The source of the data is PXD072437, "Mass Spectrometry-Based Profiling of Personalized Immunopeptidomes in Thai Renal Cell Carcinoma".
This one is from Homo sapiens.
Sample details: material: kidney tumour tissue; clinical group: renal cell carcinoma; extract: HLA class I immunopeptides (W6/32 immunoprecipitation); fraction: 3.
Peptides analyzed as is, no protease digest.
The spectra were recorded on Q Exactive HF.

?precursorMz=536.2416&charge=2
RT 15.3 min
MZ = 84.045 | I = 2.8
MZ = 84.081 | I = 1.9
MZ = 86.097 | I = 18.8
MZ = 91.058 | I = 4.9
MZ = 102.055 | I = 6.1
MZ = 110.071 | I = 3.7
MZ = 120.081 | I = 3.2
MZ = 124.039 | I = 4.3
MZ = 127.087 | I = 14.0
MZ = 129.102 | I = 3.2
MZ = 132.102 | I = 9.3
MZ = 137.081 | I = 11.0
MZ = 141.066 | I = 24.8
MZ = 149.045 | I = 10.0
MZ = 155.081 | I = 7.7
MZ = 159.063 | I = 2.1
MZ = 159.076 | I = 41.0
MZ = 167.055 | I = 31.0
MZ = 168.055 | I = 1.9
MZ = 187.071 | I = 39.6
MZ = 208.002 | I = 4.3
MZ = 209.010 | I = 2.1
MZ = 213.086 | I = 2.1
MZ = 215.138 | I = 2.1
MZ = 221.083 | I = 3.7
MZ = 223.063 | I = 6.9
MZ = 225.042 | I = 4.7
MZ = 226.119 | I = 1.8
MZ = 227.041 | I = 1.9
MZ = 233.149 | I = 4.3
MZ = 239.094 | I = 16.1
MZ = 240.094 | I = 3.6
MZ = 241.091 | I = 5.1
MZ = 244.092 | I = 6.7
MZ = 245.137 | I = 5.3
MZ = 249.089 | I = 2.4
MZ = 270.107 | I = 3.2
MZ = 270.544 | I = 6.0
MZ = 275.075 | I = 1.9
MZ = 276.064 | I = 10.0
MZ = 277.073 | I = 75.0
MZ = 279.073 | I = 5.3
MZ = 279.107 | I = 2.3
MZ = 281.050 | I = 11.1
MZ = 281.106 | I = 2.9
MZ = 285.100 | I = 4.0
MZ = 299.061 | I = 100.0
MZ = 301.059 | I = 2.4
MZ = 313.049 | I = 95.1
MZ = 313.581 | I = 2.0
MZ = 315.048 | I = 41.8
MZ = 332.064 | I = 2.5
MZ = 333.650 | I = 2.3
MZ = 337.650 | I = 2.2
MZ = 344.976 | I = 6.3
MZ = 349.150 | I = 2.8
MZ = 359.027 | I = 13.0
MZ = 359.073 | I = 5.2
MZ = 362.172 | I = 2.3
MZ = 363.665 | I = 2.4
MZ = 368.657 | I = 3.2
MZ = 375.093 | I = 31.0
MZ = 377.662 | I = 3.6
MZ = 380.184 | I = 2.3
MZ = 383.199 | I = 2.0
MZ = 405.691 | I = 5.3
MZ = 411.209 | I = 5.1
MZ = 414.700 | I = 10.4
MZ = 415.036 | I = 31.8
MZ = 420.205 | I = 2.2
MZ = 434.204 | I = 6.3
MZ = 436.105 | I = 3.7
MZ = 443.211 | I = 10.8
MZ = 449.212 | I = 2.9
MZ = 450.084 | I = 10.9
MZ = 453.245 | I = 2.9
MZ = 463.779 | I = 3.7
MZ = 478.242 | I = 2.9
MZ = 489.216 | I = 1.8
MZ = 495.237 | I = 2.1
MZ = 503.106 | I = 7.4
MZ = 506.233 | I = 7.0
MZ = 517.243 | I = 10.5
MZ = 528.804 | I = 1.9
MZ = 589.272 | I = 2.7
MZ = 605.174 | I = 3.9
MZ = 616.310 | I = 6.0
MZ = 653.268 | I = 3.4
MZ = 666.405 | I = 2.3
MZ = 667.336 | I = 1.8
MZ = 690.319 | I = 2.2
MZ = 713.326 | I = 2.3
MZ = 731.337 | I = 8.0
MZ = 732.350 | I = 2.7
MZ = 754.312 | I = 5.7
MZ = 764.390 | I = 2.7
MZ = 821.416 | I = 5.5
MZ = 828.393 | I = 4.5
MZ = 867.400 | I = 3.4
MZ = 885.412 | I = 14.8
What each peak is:
immonium E-H2O	84.05
immonium L/I	86.10
immonium E	102.06
immonium H	110.07
y1	132.10
a2	159.08
b2	187.07
y2-H2O	215.14
y2	233.15
b3	244.09
int. GPD	270.11
b7-H2O++	337.65
y3-H2O	362.17
y3	380.18
y7-H2O++	405.69
y8-CH4SO++	411.21
y7++	414.70
y8-H2O++	434.20
y8++	443.21
int. PDVH	449.21
y4-CH4SO	453.25
y4	517.24
y5	616.31
y6-CH4SO	667.34
y6-H2O	713.33
y6	731.34
y7-CH4SO	764.39
y8-CH4SO	821.42
y7	828.39
y8-H2O	867.40
y8	885.41
Likeliest peptide: GEGPDVHM(ox)TL
Estimated probability: 0.99
PTMs: oxidation on M8; Molecular formula: C44H70N12O17S; Calculated monoisotopic mass: 1070.4703 Da; Error: -1.5 ppm; Explained intensity: 26%; Bond coverage: 8 of 9; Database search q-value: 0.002; Source protein: Neuroblast differentiation-associated protein AHNAK (AHNAK, Q09666); Residues: 643-652; Measured neutral mass: 1070.469 Da